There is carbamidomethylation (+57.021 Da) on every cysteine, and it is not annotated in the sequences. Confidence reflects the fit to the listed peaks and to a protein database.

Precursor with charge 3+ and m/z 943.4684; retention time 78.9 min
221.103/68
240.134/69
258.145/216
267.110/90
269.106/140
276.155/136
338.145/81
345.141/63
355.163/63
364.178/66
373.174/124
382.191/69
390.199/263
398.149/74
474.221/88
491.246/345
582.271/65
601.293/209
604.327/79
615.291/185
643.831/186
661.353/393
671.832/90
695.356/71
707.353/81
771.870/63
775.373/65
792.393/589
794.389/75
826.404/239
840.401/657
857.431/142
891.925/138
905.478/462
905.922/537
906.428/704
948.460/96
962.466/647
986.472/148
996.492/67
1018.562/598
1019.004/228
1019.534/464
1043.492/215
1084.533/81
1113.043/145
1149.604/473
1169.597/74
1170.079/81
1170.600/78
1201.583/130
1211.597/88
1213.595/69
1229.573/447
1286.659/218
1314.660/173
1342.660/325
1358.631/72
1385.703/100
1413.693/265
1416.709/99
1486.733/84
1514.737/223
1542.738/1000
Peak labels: 258.145 y2-H2O | 267.110 internal EH | 269.106 internal HM | 276.155 y2 | 338.145 internal AEH | 345.141 internal TNE | 373.174 y3-NH3 | 382.191 internal HML | 390.199 y3 | 398.149 internal EHM | 474.221 y4-NH3 | 491.246 y4 | 604.327 y5 | 615.291 b11++ | 643.831 y11++ | 661.353 y6 | 671.832 b12++ | 707.353 b13++ | 771.870 b14++ | 775.373 y7-NH3 | 792.393 y7 | 840.401 b15++ | 857.431 b8 | 905.478 y8 | 905.922 b16++ | 906.428 b16++ M+1 | 962.466 b17++ | 986.472 b9 | 1018.562 y9 | 1019.004 b18++ | 1043.492 b10 | 1084.533 b19++ | 1113.043 b20++ | 1149.604 y10 | 1201.583 a11 | 1211.597 b22-NH3++ | 1229.573 b11 | 1286.659 y11 | 1314.660 a12 | 1342.660 b12 | 1385.703 a13 | 1413.693 b13 | 1486.733 y13 | 1514.737 a14 | 1542.738 b14
Ranking:
1) IAGCIARDEGWLAEHMLIMGLTNEK | firm
PTMs: only the fixed ones; Formula: C122H198N34O37S3; Calculated monoisotopic mass: 2827.3819 Da; Precursor mass error: +0.5 ppm; Share of listed intensity explained: 84%; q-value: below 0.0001; Protein's organism: Dreissena polymorpha; Order taken from the database: I1-D8, E24-K25

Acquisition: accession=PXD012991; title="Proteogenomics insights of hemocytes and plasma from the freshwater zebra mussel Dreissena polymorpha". Taxonomy: Dreissena polymorpha. Proteins run briefly into SDS-PAGE, excised as a single band, trypsin digested; peptides analysed by LC-MS/MS on a Q Exactive HF. The protease used was trypsin.